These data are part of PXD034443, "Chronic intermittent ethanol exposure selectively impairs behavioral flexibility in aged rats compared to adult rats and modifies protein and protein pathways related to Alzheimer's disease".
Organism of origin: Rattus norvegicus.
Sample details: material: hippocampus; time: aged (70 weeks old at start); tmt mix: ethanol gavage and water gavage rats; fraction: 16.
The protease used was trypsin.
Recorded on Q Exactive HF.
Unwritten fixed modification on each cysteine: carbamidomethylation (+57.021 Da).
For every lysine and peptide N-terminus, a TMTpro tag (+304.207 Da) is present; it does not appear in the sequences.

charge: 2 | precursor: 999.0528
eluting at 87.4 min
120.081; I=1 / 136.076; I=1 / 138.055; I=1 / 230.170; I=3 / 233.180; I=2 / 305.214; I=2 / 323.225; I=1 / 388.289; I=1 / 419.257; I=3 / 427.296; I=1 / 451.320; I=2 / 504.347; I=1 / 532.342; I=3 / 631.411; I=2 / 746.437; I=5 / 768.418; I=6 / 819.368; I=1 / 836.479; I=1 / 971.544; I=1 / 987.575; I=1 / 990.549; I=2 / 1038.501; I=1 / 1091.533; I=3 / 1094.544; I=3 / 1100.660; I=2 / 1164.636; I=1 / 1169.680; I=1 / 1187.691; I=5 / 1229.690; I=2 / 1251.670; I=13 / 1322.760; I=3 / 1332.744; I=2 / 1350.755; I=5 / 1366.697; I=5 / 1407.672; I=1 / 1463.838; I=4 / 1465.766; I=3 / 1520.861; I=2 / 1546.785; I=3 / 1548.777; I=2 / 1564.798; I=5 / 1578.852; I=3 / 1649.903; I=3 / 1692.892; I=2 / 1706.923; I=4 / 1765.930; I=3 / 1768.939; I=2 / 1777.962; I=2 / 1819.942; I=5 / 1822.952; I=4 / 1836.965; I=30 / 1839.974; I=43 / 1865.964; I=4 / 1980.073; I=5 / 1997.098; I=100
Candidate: NLVDSYMAIVNK + a sodium ion in place of a proton (+21.982 Da) (site open) (40%); anything else (60%)
Precursor neutral mass: 1996.091 Da
Fragment annotation: [(136.076, "Imm-Y"), (305.214, "intact tag"), (419.257, "b1"), (451.320, "y1"), (504.347, "a2"), (532.342, "b2"), (631.411, "b3"), (768.418, "b4"), (990.549, "p-NH3++"), (1229.690, "y8"), (1366.697, "y9"), (1465.766, "y10"), (1546.785, "b11"), (1578.852, "y11"), (1997.098, "p")]